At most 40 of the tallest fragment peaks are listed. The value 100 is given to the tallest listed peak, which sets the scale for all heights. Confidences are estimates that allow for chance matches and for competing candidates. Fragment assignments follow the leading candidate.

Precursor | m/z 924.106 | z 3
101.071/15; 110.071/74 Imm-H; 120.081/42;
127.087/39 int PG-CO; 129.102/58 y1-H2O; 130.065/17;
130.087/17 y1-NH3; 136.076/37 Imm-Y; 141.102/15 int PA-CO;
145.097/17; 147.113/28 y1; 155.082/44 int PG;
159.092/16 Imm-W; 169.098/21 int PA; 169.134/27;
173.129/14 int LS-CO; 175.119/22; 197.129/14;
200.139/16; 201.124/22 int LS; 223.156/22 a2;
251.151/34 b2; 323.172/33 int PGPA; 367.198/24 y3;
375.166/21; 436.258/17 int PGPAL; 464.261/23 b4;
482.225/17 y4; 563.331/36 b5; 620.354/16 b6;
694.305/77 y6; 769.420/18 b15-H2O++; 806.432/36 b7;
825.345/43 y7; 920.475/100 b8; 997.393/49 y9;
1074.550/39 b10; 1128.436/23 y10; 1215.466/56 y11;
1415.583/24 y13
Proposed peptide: HLNVVGWNPGPALSISMGDMPDDGYK
How sure: confident, 99%
Mods: none; Chemical formula: C122H184N32O38S2; Monoisotopic mass: 2769.2891 Da; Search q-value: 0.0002; Neutral mass: 2769.296 Da

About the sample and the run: The proteins underwent trypsin digestion. Peptide fragmentation: HCD.